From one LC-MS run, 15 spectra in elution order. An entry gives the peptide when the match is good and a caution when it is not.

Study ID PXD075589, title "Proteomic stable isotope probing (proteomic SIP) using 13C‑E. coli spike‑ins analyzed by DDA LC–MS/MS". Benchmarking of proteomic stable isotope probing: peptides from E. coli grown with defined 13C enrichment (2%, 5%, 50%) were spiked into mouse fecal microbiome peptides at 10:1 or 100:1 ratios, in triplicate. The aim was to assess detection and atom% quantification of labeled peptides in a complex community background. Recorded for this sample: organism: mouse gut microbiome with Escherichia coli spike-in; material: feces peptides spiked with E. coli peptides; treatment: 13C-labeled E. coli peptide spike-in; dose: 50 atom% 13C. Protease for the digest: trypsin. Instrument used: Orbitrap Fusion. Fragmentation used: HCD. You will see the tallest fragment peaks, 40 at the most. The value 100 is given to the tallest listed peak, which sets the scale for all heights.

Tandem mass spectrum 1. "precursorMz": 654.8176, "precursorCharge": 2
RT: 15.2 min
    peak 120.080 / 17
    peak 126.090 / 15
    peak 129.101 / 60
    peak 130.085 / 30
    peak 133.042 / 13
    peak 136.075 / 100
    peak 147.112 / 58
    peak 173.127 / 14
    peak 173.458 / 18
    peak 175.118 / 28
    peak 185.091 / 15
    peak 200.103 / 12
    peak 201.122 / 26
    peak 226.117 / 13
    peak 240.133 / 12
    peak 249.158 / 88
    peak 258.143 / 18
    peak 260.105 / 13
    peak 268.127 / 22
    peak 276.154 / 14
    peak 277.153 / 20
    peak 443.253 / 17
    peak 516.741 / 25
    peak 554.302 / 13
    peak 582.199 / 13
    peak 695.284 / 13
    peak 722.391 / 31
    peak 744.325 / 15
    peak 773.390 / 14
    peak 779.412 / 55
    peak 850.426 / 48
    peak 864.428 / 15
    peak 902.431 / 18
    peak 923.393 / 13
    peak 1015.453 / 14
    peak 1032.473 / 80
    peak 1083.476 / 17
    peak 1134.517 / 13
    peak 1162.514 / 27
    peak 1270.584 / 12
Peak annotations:
- y1-18, 129.101
- y1-17, 130.085
- Y immonium, 136.075
- y1, 147.112
- internal GPA, 226.117
- a2, 249.158
- y2-18, 258.143
- y2, 276.154
- b2, 277.153
- y9^2, 516.741
- b7, 773.390
- b8, 902.431
- b9-18, 1015.453
- y9, 1032.473
- a10, 1134.517
- b10, 1162.514
Proposed peptides:
- YLGPARDEMEK - 99%
Modified residues: none
Precursor mass error: +2.0 ppm
Precursor neutral mass: 1307.621 Da

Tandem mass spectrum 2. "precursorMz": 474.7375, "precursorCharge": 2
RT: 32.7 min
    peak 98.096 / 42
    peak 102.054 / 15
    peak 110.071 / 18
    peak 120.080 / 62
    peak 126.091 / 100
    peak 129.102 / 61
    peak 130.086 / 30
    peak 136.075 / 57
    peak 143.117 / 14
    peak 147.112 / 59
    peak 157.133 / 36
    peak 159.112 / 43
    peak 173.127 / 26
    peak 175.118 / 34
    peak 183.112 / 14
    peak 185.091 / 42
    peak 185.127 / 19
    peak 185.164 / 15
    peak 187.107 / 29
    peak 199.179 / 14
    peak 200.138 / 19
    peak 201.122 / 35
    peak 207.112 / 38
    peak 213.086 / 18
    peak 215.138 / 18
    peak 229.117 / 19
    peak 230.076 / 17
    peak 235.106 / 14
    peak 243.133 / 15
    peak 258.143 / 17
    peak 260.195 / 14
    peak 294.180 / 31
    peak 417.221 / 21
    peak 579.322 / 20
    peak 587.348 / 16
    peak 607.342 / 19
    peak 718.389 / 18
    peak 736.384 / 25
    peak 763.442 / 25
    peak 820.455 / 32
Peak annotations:
- E immonium, 102.054
- F immonium, 120.080
- y1-18, 129.102
- y1-17, 130.086
- y1, 147.112
- a2, 185.091
- b2, 213.086
- y2, 294.180
- y7^2, 417.221
- y5, 607.342
- y6, 736.384
Proposed peptides:
- DPEAEIFK - 99%
Modified residues: none
Precursor mass error: +0.5 ppm
Precursor neutral mass: 947.460 Da

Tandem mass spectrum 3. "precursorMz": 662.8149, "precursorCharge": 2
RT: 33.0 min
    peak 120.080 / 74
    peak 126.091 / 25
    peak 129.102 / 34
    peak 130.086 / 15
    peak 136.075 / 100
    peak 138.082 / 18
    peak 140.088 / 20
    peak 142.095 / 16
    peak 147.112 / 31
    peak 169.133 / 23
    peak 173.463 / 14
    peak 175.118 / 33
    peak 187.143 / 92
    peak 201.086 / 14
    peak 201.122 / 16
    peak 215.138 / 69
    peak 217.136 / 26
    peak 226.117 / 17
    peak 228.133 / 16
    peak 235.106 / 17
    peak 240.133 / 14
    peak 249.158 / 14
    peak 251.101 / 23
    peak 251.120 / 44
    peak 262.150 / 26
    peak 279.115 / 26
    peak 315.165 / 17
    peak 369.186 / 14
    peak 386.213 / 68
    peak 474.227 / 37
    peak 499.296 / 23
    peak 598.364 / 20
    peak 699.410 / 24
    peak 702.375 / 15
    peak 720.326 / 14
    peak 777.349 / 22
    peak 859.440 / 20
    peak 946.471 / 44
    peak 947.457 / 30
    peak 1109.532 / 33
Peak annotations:
- F immonium, 120.080
- y1, 175.118
- a2, 251.120
- y2, 262.150
- b2, 279.115
- y4, 474.227
Proposed peptides:
- MFVGTVTDPDSR - 90%
Modified residues: none
Precursor mass error: +1.8 ppm
Precursor neutral mass: 1323.615 Da

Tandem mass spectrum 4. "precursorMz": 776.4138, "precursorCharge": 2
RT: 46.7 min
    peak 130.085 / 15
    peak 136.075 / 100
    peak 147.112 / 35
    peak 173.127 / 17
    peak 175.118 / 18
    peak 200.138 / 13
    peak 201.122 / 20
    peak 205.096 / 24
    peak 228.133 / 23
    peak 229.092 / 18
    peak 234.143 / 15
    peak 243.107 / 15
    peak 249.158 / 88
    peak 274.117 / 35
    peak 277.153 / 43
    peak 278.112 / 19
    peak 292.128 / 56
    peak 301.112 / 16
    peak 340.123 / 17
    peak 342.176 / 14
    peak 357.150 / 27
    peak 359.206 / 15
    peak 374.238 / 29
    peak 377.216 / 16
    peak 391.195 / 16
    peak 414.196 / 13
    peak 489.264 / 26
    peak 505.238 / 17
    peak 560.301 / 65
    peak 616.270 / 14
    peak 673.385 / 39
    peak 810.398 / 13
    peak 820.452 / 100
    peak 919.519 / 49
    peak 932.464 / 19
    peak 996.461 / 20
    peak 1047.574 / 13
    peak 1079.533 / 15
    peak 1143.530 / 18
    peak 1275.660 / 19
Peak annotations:
- y1-17, 130.085
- Y immonium, 136.075
- y1, 147.112
- internal QV-28, 200.138
- internal QV, 228.133
- internal NN, 229.092
- internal NQ, 243.107
- a2, 249.158
- b2, 277.153
- internal YN, 278.112
- internal ADN, 301.112
- internal NQV, 342.176
- internal NNQ, 357.150
- y3, 374.238
- b3, 391.195
- internal IADN, 414.196
- y4, 489.264
- b4, 505.238
- y5, 560.301
- b5-17, 616.270
- y6, 673.385
- y7, 820.452
- y8, 919.519
- y9, 1047.574
- y11, 1275.660
Proposed peptides:
- LYNNQVFIADNIK - 99%
Modified residues: none
Precursor mass error: +2.4 ppm
Precursor neutral mass: 1550.813 Da

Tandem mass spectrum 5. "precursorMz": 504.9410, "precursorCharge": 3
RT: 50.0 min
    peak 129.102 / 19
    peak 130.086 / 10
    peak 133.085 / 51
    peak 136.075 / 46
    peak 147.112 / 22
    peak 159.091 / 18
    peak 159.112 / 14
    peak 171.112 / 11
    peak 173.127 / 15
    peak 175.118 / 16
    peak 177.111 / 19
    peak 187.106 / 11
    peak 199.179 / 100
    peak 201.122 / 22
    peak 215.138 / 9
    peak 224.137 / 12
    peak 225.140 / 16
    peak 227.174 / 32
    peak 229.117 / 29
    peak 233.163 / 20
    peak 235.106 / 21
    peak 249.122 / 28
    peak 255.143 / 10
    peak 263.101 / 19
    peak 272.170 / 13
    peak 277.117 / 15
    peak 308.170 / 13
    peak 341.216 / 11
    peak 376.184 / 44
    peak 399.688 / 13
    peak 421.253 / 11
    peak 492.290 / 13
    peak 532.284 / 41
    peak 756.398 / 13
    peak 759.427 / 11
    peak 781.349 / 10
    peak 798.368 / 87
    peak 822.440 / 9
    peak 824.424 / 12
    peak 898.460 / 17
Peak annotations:
- y1-18, 129.102
- y1-17, 130.086
- y1, 147.112
- a2, 199.179
- b2, 227.174
- internal IDF, 376.184
- y7^2, 399.688
- y7-17, 781.349
- y7, 798.368
Proposed peptides:
- LIIDFIPNHTSDK - 90%
Modified residues: none
Precursor mass error: +1.8 ppm
Precursor neutral mass: 1511.801 Da

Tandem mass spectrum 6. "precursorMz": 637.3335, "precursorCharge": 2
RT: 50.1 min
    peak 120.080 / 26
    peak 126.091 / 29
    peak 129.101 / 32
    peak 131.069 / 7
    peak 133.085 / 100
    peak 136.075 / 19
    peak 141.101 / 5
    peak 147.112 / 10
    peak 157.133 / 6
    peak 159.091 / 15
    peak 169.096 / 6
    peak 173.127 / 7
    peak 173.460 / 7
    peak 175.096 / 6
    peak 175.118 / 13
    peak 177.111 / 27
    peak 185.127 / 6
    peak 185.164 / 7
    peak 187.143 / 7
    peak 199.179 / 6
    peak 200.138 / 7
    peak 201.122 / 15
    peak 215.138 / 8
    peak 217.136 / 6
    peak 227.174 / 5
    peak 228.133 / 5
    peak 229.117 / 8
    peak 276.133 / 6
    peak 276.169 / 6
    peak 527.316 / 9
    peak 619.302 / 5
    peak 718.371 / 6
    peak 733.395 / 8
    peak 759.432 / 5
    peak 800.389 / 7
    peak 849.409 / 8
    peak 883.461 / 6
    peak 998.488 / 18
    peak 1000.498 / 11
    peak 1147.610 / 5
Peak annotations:
- F immonium, 120.080
- Y immonium, 136.075
- y1, 175.118
- b2, 276.169
- y7, 883.461
- y8, 998.488
Proposed peptides:
- FKDYADVLFR - 90%
Modified residues: none
Precursor mass error: +1.7 ppm
Precursor neutral mass: 1272.652 Da

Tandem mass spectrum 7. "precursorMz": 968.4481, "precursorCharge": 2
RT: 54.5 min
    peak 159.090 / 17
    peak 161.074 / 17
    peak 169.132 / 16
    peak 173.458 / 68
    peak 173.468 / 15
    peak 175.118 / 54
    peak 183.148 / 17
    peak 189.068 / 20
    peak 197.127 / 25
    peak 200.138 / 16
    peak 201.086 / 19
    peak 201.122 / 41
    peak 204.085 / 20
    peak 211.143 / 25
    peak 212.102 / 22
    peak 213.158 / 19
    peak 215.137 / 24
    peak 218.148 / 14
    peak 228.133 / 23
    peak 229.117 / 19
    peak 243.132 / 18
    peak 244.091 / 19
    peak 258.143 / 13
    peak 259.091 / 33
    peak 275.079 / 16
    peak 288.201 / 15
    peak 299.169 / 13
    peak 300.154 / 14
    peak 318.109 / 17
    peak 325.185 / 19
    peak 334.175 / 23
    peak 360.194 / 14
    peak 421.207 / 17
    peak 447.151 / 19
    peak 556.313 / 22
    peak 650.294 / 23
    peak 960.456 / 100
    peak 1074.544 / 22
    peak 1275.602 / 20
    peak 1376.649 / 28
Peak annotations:
- a2, 161.074
- b2, 189.068
- b3, 318.109
- internal IPN, 325.185
- b4, 447.151
- y6, 650.294
- y9, 960.456
- y12, 1275.602
- y13, 1376.649
Proposed peptides:
- GMEELTSDIPNVSEDATK - 90%
Modified residues: none
Precursor mass error: +1.9 ppm
Precursor neutral mass: 1934.882 Da

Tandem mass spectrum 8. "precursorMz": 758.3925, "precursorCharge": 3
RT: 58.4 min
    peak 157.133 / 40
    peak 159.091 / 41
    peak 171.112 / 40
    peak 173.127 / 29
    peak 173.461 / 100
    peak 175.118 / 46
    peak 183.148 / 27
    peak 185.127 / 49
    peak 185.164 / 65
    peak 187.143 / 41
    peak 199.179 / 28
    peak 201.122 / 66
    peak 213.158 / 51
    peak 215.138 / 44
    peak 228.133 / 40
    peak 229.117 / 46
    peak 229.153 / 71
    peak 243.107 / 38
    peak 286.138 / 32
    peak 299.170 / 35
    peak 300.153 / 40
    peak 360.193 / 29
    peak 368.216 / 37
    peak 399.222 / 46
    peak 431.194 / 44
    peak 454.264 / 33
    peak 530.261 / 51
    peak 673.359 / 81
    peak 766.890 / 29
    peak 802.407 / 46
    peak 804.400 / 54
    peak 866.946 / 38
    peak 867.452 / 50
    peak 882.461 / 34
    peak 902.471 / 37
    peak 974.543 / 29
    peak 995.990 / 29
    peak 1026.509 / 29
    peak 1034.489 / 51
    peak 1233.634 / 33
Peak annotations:
- b2, 171.112
- b3, 299.170
- y14^2, 766.890
- y16^2, 866.946
- y16^2 iso1, 867.452
- y9, 974.543
Proposed peptides:
- LGQNQSITQEEADALEAISKK - 90%
Modified residues: none
Precursor mass error: +0.4 ppm
Precursor neutral mass: 2272.156 Da

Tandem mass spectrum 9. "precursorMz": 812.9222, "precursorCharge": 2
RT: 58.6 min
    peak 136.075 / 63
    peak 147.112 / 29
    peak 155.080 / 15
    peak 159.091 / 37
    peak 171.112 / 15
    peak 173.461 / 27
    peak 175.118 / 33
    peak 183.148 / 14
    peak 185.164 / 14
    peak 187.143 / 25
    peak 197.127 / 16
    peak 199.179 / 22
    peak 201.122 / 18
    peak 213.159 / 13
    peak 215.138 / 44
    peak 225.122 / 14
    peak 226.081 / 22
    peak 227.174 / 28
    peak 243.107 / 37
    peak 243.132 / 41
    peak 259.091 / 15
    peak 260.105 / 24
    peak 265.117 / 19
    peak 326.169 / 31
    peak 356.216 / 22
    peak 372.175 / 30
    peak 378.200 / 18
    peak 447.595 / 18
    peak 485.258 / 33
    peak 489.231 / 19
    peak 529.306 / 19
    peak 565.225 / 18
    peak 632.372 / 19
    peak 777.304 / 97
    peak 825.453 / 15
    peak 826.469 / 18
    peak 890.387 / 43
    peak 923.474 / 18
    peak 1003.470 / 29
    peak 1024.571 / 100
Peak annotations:
- Y immonium, 136.075
- y1, 147.112
- b2-17, 226.081
- b2, 243.107
Proposed peptides:
- NQYTLIEFNLNQK - 60%
Precursor neutral mass: 1623.830 Da

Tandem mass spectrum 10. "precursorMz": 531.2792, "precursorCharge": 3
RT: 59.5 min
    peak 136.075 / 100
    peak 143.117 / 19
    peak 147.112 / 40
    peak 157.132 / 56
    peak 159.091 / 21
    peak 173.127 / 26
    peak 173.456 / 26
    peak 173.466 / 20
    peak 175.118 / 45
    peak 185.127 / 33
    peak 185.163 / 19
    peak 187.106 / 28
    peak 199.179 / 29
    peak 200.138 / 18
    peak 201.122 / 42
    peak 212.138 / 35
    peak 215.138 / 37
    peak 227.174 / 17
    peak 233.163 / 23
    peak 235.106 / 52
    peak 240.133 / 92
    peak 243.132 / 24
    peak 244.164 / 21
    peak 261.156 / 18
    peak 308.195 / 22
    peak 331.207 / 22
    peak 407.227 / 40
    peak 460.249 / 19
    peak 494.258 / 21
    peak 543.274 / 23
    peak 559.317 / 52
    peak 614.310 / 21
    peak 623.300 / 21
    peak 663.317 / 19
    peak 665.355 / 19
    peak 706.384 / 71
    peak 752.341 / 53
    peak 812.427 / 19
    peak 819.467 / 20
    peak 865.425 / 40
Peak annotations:
- Y immonium, 136.075
- y1, 147.112
- a2, 157.132
- b2, 185.127
- y3, 407.227
- y4, 494.258
- b6, 543.274
- b7, 614.310
- y5, 623.300
- y6, 752.341
- y7, 865.425
Proposed peptides:
- ALESAAALLEESPYK - 99%
Modified residues: none
Precursor mass error: +1.0 ppm
Precursor neutral mass: 1590.816 Da

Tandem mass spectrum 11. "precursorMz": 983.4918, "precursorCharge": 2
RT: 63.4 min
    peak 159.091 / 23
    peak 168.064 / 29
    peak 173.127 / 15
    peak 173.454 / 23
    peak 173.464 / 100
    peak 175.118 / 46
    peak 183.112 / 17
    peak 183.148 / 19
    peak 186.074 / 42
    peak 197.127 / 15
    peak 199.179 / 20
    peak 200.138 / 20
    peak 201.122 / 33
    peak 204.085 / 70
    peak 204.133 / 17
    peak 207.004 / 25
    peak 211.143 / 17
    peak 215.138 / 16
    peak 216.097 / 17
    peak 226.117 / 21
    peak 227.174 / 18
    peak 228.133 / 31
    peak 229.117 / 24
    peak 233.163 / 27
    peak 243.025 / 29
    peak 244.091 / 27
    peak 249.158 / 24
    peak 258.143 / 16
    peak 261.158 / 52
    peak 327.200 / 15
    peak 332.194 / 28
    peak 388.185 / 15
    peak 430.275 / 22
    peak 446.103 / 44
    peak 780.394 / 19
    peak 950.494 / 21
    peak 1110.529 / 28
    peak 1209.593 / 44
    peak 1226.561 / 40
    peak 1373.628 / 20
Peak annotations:
- y1, 175.118
- a2, 216.097
- internal GIG, 228.133
- b2, 244.091
- y8, 780.394
- y10, 950.494
- y11, 1110.529
- y12, 1209.593
- b12-17, 1226.561
Proposed peptides:
- NESDVLVVC(+57.02)GIGGSYLGAR - 90%
Modified residues: carbamidomethylation on C9
Precursor mass error: +3.3 ppm
Precursor neutral mass: 1964.969 Da

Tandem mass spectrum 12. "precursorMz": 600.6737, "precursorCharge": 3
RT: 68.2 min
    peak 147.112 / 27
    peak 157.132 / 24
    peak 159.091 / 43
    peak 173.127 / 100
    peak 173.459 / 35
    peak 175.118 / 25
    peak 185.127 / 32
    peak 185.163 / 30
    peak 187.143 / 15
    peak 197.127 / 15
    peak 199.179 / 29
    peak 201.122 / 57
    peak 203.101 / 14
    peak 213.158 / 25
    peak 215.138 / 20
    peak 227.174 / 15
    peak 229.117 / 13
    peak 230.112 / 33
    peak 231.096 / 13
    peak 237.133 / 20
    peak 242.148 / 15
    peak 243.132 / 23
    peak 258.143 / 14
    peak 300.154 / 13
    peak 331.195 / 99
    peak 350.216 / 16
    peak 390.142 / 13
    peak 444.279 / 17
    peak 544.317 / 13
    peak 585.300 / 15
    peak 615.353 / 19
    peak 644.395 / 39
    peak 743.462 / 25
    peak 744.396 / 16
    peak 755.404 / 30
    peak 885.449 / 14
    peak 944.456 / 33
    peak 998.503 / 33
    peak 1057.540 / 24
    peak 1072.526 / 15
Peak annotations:
- y1, 147.112
- b2, 237.133
- y3, 331.195
- b3, 350.216
- y4, 444.279
- y6, 644.395
- y7, 743.462
- b8, 944.456
- b9, 1057.540
Proposed peptides:
- VHIFFQDGLVTVIPSK - 99%
Modified residues: none
Precursor mass error: +0.6 ppm
Precursor neutral mass: 1798.999 Da

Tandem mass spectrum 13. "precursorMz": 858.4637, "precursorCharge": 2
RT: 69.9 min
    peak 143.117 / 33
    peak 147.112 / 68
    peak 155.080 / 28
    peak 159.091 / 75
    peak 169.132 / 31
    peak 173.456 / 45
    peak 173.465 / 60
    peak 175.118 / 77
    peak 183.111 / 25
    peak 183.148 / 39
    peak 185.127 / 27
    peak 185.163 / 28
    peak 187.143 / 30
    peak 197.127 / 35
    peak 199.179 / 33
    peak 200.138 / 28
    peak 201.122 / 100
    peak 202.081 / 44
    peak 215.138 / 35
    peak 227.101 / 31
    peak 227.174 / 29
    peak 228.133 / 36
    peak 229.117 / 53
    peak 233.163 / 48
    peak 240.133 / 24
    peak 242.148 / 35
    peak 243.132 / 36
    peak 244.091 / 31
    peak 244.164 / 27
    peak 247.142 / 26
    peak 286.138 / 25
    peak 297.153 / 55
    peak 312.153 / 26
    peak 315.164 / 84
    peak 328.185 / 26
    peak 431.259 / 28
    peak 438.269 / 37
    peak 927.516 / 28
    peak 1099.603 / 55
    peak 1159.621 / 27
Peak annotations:
- y1, 147.112
- b2, 202.081
- b3-18, 297.153
- b3, 315.164
- y4, 431.259
- y11, 1159.621
Proposed peptides:
- NSILETLNTADLGNLK - 90%
Modified residues: none
Precursor mass error: +1.6 ppm
Precursor neutral mass: 1714.913 Da

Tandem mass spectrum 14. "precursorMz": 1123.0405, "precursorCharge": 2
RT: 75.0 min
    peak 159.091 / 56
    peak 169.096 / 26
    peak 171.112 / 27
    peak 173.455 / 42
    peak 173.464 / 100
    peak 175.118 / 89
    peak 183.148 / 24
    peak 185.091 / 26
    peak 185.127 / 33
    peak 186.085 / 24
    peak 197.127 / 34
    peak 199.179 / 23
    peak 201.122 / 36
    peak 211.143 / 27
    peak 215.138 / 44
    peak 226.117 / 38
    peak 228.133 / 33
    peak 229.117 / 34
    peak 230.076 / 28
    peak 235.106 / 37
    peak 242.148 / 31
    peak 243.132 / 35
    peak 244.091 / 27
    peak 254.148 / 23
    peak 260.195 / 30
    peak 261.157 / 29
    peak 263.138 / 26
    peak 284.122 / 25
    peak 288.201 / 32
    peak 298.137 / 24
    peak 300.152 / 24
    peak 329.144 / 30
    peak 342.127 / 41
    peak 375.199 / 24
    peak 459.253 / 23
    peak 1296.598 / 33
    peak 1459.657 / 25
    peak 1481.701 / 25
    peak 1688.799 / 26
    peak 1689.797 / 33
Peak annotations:
- b2, 169.096
- y2, 260.195
- b3, 298.137
- y12, 1296.598
- y13, 1459.657
Proposed peptides:
- APEDFLLYSGDDSNYLNALK - 90%
Modified residues: none
Precursor mass error: +3.5 ppm
Precursor neutral mass: 2244.066 Da

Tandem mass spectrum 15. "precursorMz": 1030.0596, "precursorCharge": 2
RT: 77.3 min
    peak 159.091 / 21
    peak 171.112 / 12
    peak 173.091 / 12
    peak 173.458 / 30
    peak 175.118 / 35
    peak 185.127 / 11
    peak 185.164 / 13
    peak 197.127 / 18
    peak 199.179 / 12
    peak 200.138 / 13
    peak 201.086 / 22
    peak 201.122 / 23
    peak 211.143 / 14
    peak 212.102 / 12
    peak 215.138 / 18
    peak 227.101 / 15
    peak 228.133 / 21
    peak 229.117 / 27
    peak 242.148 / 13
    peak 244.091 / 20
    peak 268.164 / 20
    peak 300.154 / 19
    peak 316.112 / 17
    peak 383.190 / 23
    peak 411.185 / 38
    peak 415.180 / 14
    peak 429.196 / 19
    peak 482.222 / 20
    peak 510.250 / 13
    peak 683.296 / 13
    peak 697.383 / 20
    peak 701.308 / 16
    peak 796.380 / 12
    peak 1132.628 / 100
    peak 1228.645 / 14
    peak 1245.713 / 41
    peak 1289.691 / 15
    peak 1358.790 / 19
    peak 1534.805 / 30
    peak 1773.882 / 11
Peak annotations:
- b2, 173.091
- y1, 175.118
- b7-18, 683.296
- b7, 701.308
- b8-18, 796.380
- y10, 1132.628
- y11, 1245.713
- y12, 1358.790
Proposed peptides:
- TADQGDLIIPVVITVYADR - 90%
Modified residues: none
Precursor mass error: +2.4 ppm
Precursor neutral mass: 2058.105 Da